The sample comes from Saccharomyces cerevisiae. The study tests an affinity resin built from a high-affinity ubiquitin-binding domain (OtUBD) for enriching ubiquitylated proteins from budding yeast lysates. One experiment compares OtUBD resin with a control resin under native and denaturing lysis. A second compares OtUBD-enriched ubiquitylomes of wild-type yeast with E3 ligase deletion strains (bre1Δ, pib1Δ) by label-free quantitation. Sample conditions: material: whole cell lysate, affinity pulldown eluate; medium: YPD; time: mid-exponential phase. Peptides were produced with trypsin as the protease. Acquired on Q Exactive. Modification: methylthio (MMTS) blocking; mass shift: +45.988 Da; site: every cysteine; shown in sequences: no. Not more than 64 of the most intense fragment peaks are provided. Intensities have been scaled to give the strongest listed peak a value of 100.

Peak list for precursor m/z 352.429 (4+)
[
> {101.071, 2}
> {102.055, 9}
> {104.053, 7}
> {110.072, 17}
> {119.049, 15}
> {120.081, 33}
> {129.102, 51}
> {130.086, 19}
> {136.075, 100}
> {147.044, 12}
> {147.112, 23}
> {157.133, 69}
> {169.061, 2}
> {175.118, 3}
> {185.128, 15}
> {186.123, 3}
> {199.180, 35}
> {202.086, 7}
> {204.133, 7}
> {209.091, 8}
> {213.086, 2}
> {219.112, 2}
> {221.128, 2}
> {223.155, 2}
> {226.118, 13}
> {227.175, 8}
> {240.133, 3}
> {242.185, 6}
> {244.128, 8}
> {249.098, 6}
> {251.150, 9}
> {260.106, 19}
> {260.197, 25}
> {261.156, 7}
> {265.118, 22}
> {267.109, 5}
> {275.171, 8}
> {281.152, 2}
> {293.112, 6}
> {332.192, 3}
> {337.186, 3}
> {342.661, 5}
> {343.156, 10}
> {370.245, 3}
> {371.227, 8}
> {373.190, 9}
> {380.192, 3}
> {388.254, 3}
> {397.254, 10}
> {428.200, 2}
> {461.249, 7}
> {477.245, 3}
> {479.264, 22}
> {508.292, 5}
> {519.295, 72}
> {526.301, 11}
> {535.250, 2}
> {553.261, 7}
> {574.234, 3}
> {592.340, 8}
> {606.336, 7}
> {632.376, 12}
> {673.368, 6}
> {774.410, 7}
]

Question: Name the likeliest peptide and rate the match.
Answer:
- YEPDKTFEHLK (almost certain)

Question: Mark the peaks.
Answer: 136.075 imm. Y; 129.102 y1-H2O; 120.081 imm. F; 260.197 y2; 147.112 y1; 265.118 a2; 130.086 y1-NH3; 110.072 imm. H; 526.301 y4; 397.254 y3; 102.055 imm. E; 774.410 y6; 293.112 b2; 242.185 y2-H2O; 673.368 y5; 508.292 y4-H2O; 337.186 y5^2+; 380.192 internal EHL

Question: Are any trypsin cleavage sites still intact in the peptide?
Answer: Missed after K5; count 1.

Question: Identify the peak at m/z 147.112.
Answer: The peak at m/z 147.112 is the ion y1, which here means the last residue (K), charge 1+.

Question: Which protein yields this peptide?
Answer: Clathrin heavy chain (CHC1, P22137), residues 1333 to 1343.